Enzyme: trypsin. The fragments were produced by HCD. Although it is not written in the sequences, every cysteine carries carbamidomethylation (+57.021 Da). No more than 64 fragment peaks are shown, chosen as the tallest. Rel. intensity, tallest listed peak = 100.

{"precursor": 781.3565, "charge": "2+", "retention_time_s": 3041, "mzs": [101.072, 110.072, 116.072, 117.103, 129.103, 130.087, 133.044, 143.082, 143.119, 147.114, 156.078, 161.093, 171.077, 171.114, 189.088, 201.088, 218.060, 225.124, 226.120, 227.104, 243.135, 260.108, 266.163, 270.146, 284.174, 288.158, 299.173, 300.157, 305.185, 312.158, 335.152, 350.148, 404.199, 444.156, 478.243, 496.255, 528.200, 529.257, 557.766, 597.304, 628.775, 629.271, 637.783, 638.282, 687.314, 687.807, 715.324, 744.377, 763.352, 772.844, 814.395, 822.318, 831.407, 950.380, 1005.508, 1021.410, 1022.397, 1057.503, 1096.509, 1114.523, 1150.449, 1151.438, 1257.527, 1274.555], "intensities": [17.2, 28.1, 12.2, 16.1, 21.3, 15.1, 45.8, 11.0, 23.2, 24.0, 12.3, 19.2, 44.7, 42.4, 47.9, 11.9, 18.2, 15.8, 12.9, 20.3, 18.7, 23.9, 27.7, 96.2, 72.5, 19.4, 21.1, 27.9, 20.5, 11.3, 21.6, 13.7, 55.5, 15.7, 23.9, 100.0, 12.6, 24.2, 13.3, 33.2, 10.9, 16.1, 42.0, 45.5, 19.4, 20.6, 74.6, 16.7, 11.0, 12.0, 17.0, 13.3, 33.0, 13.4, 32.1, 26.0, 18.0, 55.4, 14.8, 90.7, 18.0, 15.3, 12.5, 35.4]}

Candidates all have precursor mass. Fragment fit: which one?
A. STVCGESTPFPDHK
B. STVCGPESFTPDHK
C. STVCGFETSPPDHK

B.

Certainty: 99%
Assignments: 496.255: y4 | 270.146: b3-H2O | 1114.523: y10 | 284.174: y2 | 1057.503: y9 | 189.088: b2 | 133.044: C(cam) immonium | 638.282: y11^2+ 13C | 171.077: b2-H2O | 637.783: y11^2+ | 1274.555: y11 | 597.304: y5 | 831.407: y7 | 110.072: H immonium | 266.163: y2-H2O | 529.257: y9^2+ | 147.114: y1 | 478.243: y4-H2O | 260.108: internal VC | 129.103: y1-H2O | 227.104: internal PE | 288.158: b3 | 687.314: y12^2+ | 161.093: a2 | 218.060: internal CG | 744.377: y6 | 629.271: y11-NH3^2+ | 444.156: internal CGPE | 130.087: y1-NH3 | 1096.509: y10-H2O | 350.148: internal PDH | 557.766: y10^2+ | 1257.527: y11-NH3 | 772.844: prec-NH3^2+ | 628.775: y11-H2O^2+